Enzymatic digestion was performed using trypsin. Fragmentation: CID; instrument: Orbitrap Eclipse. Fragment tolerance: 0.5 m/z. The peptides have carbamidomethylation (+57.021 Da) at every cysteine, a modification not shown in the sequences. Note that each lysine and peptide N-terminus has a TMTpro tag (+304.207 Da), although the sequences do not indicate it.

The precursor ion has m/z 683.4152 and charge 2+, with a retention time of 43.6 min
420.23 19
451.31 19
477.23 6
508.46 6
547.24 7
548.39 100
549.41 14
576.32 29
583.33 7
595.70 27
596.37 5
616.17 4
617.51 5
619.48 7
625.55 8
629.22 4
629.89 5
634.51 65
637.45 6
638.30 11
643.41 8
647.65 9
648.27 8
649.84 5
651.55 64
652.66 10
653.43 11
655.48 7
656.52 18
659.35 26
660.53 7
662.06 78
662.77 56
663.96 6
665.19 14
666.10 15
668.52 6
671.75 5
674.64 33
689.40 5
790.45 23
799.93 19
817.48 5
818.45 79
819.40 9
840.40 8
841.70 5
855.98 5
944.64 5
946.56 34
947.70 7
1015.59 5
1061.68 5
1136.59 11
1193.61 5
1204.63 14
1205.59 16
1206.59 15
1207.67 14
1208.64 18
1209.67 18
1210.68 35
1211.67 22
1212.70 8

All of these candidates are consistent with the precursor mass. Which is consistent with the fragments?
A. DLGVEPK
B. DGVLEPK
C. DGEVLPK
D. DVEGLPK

Which one? B, DGVLEPK. Matched fragment ions of the b and y series: 6 for A, 9 for B, 6 for C and 6 for D.

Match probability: 95%
Matched peaks: 420.23 [b1], 451.31 [y1], 477.23 [b2], 548.39 [y2], 549.41 [y2 isotope], 576.32 [b3], 659.35 [y3-H2O], 660.53 [y3-H2O isotope], 674.64 [p-H2O++], 689.40 [b4], 790.45 [y4], 818.45 [b5], 819.40 [b5 isotope], 946.56 [y6], 947.70 [y6 isotope]